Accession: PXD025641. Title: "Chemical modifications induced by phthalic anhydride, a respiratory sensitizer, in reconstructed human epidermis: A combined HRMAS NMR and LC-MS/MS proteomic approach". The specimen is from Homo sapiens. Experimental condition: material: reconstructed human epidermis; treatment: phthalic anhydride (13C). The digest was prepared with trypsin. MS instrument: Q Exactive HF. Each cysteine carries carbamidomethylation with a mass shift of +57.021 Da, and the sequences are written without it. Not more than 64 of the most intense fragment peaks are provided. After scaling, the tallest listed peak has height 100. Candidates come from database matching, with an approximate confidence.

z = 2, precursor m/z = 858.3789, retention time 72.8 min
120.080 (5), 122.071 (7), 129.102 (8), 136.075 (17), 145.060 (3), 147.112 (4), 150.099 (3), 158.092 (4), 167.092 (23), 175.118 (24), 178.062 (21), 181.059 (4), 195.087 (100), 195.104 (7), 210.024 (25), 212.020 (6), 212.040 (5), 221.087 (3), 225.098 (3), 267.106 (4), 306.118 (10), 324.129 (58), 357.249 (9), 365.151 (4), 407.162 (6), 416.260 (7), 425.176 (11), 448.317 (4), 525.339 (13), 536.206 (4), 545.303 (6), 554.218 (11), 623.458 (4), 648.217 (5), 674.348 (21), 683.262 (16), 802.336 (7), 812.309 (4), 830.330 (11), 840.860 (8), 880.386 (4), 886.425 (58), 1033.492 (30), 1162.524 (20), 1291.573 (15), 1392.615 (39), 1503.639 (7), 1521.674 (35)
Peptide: GHETEEFPDEEQLR
Certainty: secure, 99%
Other possibilities: none
Modified residues: none; Elemental formula: C72H106N20O29; Calculated mass: 1714.7435 Da; Precursor error: -0.1 ppm; Matched intensity: 76%; Bond coverage: 10 of 13; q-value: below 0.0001; Protein's organism: Homo sapiens
Ion assignments:
* 175.118 = y(1) +R
* 416.260 = y(3) +QL
* 545.303 = y(4) +E
* 674.348 = y(5) +E
* 886.425 = y(7) +PD
* 1033.492 = y(8) +F
* 1162.524 = y(9) +E
* 1291.573 = y(10) +E
* 1392.615 = y(11) +T
* 1521.674 = y(12) +E
* 195.087 = b(2) +GH
* 324.129 = b(3) +E
* 425.176 = b(4) +T
* 554.218 = b(5) +E
* 683.262 = b(6) +E
* 830.330 = b(7) +F
* 158.092 = y(1)-NH3
* 1503.639 = y(12)-H2O
* 306.118 = b(3)-H2O
* 407.162 = b(4)-H2O
* 536.206 = b(5)-H2O
* 812.309 = b(7)-H2O
* 167.092 = a(2)
* 802.336 = a(7)
* 267.106 = int HE
* 120.080 = imm(F)